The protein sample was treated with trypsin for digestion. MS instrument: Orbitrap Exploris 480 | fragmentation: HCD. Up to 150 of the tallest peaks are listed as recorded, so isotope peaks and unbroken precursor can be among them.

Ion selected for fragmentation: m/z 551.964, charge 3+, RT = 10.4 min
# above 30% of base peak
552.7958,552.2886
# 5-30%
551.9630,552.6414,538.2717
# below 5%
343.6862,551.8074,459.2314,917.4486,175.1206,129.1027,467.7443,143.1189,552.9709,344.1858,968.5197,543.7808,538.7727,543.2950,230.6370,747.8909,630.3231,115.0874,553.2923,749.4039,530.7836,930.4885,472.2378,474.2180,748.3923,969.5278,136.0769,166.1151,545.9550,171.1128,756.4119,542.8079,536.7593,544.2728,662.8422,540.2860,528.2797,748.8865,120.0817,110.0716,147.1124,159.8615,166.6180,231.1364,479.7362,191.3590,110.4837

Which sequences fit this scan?
AAGLIREAGEPEERR
ID confidence: high, 99%

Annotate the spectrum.
175.1206 [y1], 166.1151 [y2++], 230.6370 [y3++], 343.6862 [y5++], 472.2378 [y8++], 536.7593 [y9++], 756.4119 [y13++], 968.5197 [b10], 662.8422 [y11-NH3++], 747.8909 [y13-NH3++], 115.0874 [a2], 551.9630 [p+++], 231.1364 [y3++ M+1], 344.1858 [y5++ M+1], 748.3923 [y13-NH3++ M+1], 969.5278 [b10 M+1]